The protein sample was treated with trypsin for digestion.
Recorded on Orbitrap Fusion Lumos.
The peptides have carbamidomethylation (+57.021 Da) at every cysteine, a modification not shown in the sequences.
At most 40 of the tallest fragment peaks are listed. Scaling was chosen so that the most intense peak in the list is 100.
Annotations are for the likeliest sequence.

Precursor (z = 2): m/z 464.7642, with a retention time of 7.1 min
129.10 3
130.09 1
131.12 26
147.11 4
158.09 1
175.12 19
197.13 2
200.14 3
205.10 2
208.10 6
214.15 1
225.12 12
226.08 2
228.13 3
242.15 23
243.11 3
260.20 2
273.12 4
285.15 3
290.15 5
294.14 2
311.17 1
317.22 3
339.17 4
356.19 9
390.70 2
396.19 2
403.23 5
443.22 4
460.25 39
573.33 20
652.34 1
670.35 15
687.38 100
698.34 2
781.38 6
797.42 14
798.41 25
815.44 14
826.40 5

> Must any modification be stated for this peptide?
None.

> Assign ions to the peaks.
y6 = 687.38 | y4 = 460.25 | y7-NH3 = 798.41 | b2 = 242.15 | y5 = 573.33 | y1 = 175.12 | y6-NH3 = 670.35 | y7-H2O = 797.42 | y7 = 815.44 | b2-NH3 = 225.12 | b3 = 356.19 | y2 = 290.15 | y3 = 403.23 | y2-NH3 = 273.12 | y4-NH3 = 443.22 | b3-NH3 = 339.17 | internal-QN = 243.11 | internal-NL-CO = 200.14 | internal-NL = 228.13 | internal-NLG = 285.15 | a2 = 214.15 | y1-NH3 = 158.09

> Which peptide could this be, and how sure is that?
LQNLGLDR
Estimated probability: 99%
Alternatives: none close

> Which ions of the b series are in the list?
b2 and b3.

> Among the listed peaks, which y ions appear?
y1, y2, y3, y4, y5, y6 and y7.

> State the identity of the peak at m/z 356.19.
The ion b3 accounts for m/z 356.19: the first 3 residues (LQN), charge 1+.

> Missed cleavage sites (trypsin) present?
Zero missed sites.